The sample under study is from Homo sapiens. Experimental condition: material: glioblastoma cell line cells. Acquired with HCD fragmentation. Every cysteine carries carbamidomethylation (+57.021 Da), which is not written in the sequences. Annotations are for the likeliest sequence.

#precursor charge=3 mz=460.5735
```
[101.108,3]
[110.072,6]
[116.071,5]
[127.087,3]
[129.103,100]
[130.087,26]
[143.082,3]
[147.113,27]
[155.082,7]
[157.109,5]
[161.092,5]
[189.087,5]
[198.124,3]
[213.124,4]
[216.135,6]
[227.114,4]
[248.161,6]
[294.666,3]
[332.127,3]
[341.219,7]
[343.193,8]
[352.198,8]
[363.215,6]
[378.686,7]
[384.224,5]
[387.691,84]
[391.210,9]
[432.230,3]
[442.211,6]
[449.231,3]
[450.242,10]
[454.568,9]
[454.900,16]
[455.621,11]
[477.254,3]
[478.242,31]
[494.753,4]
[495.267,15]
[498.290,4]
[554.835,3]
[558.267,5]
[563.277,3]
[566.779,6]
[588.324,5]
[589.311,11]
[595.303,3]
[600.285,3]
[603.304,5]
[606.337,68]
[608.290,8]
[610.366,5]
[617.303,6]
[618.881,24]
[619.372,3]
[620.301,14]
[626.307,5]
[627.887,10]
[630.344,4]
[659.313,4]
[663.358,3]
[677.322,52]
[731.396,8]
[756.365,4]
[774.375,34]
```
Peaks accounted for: 147.113 = y1 +K, 248.161 = y2 +T, 563.277 = y6, 620.301 = y7 +G, 677.322 = y8 +G, 774.375 = y9 +P, 387.691 = y9++, 391.210 = b3 +RSF, 478.242 = b4 +S, 606.337 = b5 +K, 352.198 = b6++ +P, 494.753 = b10++, 566.779 = b12++ +SG, 617.303 = b13++ +T, 129.103 = y1-H2O, 130.087 = y1-NH3, 116.071 = y2-NH3++, 659.313 = y8-H2O, 756.365 = y9-H2O, 378.686 = y9-H2O++, 603.304 = y13-H2O++, 227.114 = b2-NH3, 588.324 = b5-H2O, 589.311 = b5-NH3, 294.666 = b5-H2O++, 343.193 = b6-H2O++, 558.267 = b12-NH3++, 363.215 = a3, 454.568 = p-H2O+++, 454.900 = p-NH3+++, 127.087 = PG-CO internal, 155.082 = PG internal, 198.124 = SK-H2O internal, 216.135 = SK internal, 101.108 = immonium K
Peptide call: RSFSKPGGGNSGTK (firm)
Bonds covered: 9 of 13 | Protein match: TBC1 domain family member 30 (TBC1D30, Q9Y2I9) | Observed mass: 1378.699 Da | Order taken from the database: R1-F3, G9-N10, S11-G12